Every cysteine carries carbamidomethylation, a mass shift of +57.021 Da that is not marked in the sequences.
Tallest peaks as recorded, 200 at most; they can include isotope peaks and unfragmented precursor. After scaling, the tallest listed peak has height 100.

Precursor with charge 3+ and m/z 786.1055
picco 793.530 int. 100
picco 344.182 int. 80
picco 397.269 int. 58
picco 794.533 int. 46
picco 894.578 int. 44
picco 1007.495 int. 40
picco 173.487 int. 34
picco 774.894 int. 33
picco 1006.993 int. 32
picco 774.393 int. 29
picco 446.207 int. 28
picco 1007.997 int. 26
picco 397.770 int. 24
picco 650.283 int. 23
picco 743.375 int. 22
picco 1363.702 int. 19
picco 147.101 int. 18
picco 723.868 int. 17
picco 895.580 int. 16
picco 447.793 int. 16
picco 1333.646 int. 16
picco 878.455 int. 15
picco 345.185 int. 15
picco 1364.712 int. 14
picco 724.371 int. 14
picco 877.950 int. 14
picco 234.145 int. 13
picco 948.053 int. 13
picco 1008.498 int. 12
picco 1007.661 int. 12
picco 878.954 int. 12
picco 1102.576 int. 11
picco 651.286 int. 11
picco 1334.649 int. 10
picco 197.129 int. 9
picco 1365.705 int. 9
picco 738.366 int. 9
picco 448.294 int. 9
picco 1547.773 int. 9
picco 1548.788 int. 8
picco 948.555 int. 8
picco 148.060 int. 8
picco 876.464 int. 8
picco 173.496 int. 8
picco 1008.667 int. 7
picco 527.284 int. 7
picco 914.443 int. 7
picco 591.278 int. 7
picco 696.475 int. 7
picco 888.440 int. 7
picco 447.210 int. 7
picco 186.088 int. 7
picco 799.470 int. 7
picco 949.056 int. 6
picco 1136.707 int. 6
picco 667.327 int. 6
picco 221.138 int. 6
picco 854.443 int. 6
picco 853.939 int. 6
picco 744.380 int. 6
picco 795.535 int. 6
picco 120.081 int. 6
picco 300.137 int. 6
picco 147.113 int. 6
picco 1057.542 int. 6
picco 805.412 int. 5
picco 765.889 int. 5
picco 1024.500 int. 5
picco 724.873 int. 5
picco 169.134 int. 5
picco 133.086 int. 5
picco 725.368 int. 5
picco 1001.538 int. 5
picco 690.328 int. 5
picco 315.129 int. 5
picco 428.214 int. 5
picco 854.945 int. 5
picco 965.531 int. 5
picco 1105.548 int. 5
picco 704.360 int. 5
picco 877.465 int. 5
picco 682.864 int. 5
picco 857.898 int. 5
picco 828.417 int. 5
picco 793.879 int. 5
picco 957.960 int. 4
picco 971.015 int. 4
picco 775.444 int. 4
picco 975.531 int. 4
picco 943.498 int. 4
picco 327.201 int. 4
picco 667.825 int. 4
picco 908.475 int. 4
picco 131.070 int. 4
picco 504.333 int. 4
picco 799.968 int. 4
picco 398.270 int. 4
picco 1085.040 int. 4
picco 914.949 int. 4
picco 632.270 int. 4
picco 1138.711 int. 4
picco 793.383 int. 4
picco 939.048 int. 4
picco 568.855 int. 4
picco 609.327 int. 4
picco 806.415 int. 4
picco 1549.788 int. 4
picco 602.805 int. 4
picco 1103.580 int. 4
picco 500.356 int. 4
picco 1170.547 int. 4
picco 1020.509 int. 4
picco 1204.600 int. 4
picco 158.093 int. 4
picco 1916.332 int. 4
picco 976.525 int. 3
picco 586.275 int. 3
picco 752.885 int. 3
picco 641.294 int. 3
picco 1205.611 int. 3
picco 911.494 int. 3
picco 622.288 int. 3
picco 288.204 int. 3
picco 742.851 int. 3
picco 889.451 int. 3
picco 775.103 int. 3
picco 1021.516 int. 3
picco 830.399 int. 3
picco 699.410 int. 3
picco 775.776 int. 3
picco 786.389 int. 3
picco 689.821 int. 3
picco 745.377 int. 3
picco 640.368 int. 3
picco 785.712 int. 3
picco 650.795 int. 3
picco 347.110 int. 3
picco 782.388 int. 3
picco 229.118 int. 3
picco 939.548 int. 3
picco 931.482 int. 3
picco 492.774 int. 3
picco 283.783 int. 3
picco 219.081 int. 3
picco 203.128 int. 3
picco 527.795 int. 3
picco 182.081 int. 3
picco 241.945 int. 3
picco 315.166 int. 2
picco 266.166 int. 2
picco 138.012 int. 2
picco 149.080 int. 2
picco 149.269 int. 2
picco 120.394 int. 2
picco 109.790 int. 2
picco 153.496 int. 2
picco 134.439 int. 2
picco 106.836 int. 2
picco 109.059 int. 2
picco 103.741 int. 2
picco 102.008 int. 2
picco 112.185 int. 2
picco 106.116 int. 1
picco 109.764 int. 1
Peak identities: 288.20 -> y2, 500.36 -> y4, 696.48 -> y6, 793.53 -> y7, 397.27 -> y7(2+), 894.58 -> y8, 447.79 -> y8(2+), 1007.66 -> y9, 504.33 -> y9(2+), 1136.71 -> y10, 568.86 -> y10(2+), 699.41 -> y13(2+), 799.47 -> y15(2+), 219.08 -> b2, 446.21 -> b4, 300.14 -> b3-H2O, 315.17 -> int. SVQ, 344.18 -> int. EIT, 428.21 -> int. SVQP(ox), 120.08 -> immonium F, 345.19 -> int. EIT iso1, 397.77 -> y7(2+) iso1, 398.27 -> y7(2+) iso2, 447.21 -> b4 iso1, 448.29 -> y8(2+) iso1, 794.53 -> y7 iso1, 795.54 -> y7 iso2, 799.97 -> y15(2+) iso1, 895.58 -> y8 iso1, 1008.67 -> y9 iso1
Assignment: MSVQP(ox)TVSLGGFEITPPVVLRL
How sure: 90%
Runners-up: M(ox)SVQPTVSLGGFEITPPVVLRL, probability 5%
Modifications: oxidation on P5
Chemical formula: C107H178N26O31S
Monoisotopic mass: 2355.2872 Da
Matched intensity: 37%
Bonds covered: 11 of 21
From protein: Nucleophosmin (NPM1, P06748)
Taxon: Homo sapiens
Residues whose order the peaks leave open: M1-S2, V3-Q4, P5-V7, S8-L9, G10-F12, P17-V18, V19-L20, R21-L22

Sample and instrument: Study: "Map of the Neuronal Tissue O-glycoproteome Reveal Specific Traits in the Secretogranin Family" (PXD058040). Species of origin: Homo sapiens. Recorded for this sample: strain: SH-SY5Y; material: conditioned culture medium (secretome); genotype: wild type; medium: serum-free RPMI. Digestion: trypsin. Mass spectrometer Orbitrap Fusion, fragmentation HCD.